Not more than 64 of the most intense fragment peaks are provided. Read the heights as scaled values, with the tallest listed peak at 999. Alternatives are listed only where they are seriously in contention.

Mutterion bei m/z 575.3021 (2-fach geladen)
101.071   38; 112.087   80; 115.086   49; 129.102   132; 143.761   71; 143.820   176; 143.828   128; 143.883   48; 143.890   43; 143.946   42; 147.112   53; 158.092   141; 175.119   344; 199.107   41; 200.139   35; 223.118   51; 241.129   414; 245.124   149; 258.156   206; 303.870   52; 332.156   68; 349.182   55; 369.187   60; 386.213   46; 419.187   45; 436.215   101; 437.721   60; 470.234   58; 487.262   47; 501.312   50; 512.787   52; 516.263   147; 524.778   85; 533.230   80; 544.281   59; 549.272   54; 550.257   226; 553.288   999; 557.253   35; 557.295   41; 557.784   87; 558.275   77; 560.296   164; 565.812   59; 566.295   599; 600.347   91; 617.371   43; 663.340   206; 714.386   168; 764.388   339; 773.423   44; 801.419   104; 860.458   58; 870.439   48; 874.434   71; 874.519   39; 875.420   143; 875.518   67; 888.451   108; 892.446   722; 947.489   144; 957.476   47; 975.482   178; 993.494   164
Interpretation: TRQTLNSSSR
Estimated probability: 99%
Chemical formula: C44H80N18O18
Monoisotopic mass: 1148.5898 Da
Bonds covered: 9 of 9
Fragment matches:
101.071   38 immonium Q; 112.087   80 immonium R-NH3; 115.086   49 n/a; 129.102   132 n/a; 143.761   71 n/a; 143.820   176 n/a; 143.828   128 n/a; 143.883   48 n/a; 143.890   43 n/a; 143.946   42 n/a; 147.112   53 n/a; 158.092   141 y1-NH3; 175.119   344 y1; 199.107   41 n/a; 200.139   35 n/a; 223.118   51 n/a; 241.129   414 b2-NH3; 245.124   149 y2-NH3; 258.156   206 b2; 303.870   52 n/a; 332.156   68 y3-NH3; 349.182   55 y3; 369.187   60 b3-NH3; 386.213   46 b3; 419.187   45 y4-NH3; 436.215   101 y4; 437.721   60 y8-H2O++; 470.234   58 b4-NH3; 487.262   47 b4; 501.312   50 n/a; 512.787   52 n/a; 516.263   147 y9-NH3++; 524.778   85 y9++; 533.230   80 y5-NH3; 544.281   59 n/a; 549.272   54 n/a; 550.257   226 y5; 553.288   999 n/a; 557.253   35 n/a; 557.295   41 n/a; 557.784   87 n/a; 558.275   77 n/a; 560.296   164 n/a; 565.812   59 n/a; 566.295   599 parent-H2O++; 600.347   91 b5; 617.371   43 n/a; 663.340   206 y6; 714.386   168 b6; 764.388   339 y7; 773.423   44 a7; 801.419   104 b7; 860.458   58 a8; 870.439   48 b8-H2O; 874.434   71 y8-H2O; 874.519   39 n/a; 875.420   143 y8-NH3; 875.518   67 n/a; 888.451   108 b8; 892.446   722 y8; 947.489   144 a9; 957.476   47 b9-H2O; 975.482   178 b9; 993.494   164 n/a

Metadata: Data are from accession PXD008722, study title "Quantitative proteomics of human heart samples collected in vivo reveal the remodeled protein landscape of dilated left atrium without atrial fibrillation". Material from Homo sapiens was analysed. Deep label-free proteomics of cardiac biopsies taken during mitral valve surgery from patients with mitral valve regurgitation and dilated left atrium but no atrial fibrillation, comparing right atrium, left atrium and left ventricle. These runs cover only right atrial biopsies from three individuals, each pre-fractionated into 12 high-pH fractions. Cleaved with trypsin. The instrument in this experiment was Q Exactive; ions were fragmented by HCD.